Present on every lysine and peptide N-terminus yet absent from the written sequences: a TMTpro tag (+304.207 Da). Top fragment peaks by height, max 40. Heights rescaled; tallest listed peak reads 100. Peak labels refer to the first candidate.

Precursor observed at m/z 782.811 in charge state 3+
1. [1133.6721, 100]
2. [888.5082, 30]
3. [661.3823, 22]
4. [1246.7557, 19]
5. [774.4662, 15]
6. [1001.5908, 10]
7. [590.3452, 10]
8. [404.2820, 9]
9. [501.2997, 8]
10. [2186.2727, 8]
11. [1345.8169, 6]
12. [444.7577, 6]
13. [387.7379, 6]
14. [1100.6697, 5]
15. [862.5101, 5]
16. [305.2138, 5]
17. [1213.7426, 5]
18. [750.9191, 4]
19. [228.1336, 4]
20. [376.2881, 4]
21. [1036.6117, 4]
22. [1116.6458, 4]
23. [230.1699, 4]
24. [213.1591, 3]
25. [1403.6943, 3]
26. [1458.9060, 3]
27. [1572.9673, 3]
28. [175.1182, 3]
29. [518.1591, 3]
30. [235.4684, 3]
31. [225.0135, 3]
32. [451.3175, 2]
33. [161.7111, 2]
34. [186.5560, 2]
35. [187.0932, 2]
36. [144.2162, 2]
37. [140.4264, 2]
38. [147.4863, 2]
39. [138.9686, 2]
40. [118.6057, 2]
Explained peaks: 175.1182 -> y_1 +R; 1036.6117 -> y_6; 1133.6721 -> y_7 +P; 1246.7557 -> y_8 +I; 1345.8169 -> y_9 +V; 1458.9060 -> y_10 +L; 404.2820 -> b_1 +V; 590.3452 -> b_3 +GE; 661.3823 -> b_4 +A; 774.4662 -> b_5 +L; 888.5082 -> b_6 +N; 1001.5908 -> b_7 +L; 1100.6697 -> b_8 +V; 1213.7426 -> b_9 +I; 1116.6458 -> y_7-NH3; 376.2881 -> a_1; 213.1591 -> int LV; 228.1336 -> int LN; 862.5101 -> int PFQGK; 305.2138 -> intact tag
Matches:
1. VGEALNLVIPFQGKPR (0.99)
Chemical formula: C96[13C]14H182N24[15N]4O27
Calculated monoisotopic mass: 2345.4080 Da
Share of listed intensity explained: 79%
Bonds covered: 10 of 15
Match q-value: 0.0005
Source protein: Myosin-binding protein C, fast-type (Mybpc2, Q5XKE0)
Precursor neutral mass: 2345.411 Da
Order not shown by the fragments: G2-E3, F11-P15

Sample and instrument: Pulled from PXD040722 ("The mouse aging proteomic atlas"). The specimen is from Mus musculus. Sample conditions: strain: C57BL/6J; genotype: wild type; mixed in run: ages 6, 15, 24 and 30 months. The protease used was trypsin. The mass spectrometer was Orbitrap Fusion Lumos.